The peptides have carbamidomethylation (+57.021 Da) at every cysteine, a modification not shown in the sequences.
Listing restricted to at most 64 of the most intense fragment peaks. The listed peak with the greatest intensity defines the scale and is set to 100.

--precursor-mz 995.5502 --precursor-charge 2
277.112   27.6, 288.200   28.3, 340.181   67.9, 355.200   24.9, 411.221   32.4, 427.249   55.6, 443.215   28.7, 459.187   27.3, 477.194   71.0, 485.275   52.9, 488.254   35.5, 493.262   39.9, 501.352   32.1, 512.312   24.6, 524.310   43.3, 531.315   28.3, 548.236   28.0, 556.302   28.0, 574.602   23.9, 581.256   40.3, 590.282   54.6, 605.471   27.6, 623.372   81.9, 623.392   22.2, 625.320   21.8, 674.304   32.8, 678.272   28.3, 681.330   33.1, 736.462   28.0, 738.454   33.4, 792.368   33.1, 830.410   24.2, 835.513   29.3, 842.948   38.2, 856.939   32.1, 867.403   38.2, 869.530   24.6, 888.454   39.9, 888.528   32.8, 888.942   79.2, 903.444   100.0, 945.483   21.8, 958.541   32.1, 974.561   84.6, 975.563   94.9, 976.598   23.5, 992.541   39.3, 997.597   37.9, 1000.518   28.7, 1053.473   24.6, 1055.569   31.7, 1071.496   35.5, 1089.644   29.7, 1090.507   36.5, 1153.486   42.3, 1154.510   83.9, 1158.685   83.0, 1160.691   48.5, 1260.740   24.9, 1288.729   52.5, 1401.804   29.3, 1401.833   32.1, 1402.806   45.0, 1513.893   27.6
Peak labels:
288.200,y_2
459.187,b_4-H2O
477.194,b_4
590.282,b_5
903.444,b_8
974.561,y_9
975.563,y_9 13C
1158.685,y_11
1513.893,y_14
Suggested sequence: FEAEILEAISSNSVVIIR
Estimated probability: 90%
Modified residues: none
Calculated mass: 1989.0783 Da
Error: +3.8 ppm
Matched intensity: 22%
Bond coverage: 6 of 17
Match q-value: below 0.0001
Protein match: ATP-dependent RNA helicase A (Dhx9, O70133)
Residues: 395-412
Protein's organism: Mus musculus
Measured neutral mass: 1989.086 Da
Residues the ladder does not order: F1-E4, L6-E7, S10-I16, I17-R18

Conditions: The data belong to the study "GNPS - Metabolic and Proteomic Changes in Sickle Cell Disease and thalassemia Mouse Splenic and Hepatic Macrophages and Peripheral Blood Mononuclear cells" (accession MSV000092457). The sample was sourced from Mus musculus. Sample details: material: spleen macrophages; health: beta-thalassemia; genotype: Hbbth3/+ (heterozygous beta1/beta2 globin deletion). Peptides were produced with trypsin as the protease. Spectra from timsTOF Pro 2.